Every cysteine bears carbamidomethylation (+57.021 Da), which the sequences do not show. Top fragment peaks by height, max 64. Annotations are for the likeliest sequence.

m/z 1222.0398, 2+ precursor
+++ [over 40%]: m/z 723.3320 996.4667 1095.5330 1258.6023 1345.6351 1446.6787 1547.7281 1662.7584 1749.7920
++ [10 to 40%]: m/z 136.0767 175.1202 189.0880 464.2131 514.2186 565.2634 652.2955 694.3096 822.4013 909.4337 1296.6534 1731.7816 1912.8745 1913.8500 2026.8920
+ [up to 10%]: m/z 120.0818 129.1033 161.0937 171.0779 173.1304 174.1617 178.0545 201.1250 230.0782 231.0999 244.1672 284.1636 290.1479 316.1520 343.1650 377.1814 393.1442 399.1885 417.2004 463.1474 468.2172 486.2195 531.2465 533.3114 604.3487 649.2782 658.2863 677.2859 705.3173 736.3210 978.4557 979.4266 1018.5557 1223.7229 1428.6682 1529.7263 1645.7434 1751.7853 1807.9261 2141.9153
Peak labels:
m/z 175.1202: y1 +R
m/z 290.1479: y2 +D
m/z 377.1814: y3 +S
m/z 464.2131: y4 +S
m/z 565.2634: y5 +T
m/z 652.2955: y6 +S
m/z 723.3320: y7 +A
m/z 822.4013: y8 +V
m/z 909.4337: y9 +S
m/z 996.4667: y10 +S
m/z 1095.5330: y11 +V
m/z 1258.6023: y12 +Y
m/z 1345.6351: y13 +S
m/z 1446.6787: y14 +T
m/z 1547.7281: y15 +T
m/z 1662.7584: y16 +D
m/z 1749.7920: y17 +S
m/z 1912.8745: y18 +Y
m/z 2026.8920: y19 +N
m/z 2141.9153: y20 +D
m/z 189.0880: b2 +TS
m/z 417.2004: b4 +LD
m/z 531.2465: b5 +N
m/z 694.3096: b6 +Y
m/z 705.3173: y7-H2O
m/z 978.4557: y10-H2O
m/z 1428.6682: y14-H2O
m/z 1529.7263: y15-H2O
m/z 1645.7434: y16-NH3
m/z 1731.7816: y17-H2O
m/z 171.0779: b2-H2O
m/z 284.1636: b3-H2O
m/z 399.1885: b4-H2O
m/z 514.2186: b5-NH3
m/z 677.2859: b6-NH3
m/z 161.0937: a2
m/z 173.1304: SL-CO internal
m/z 201.1250: SL internal
m/z 230.0782: DN internal
m/z 316.1520: SLD internal
m/z 343.1650: LDN internal
m/z 393.1442: DNY internal
m/z 136.0767: immonium Y
Candidates, best first:
1. TSLDNYSDTTSYVSSVASTSSDR: 99%
PTMs: none
Theoretical neutral mass: 2442.0670 Da
Intensity explained: 88%
Protein: Guanine nucleotide exchange protein SMCR8 (SMCR8, Q8TEV9)
Position in protein: 666-688
Observed mass: 2442.065 Da
Residues whose order the peaks leave open: T1-S2

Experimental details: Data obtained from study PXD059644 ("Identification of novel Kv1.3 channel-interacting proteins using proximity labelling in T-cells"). The material is from Homo sapiens. Conditions of this sample: strain: Jurkat clone E6-1; material: cells; medium: RPMI-1640 with 10% FBS. The digestion used trypsin. The experiment used Q Exactive as its mass spectrometer. Where isotope peaks gave a fragment's charge, it was converted to its singly charged m/z.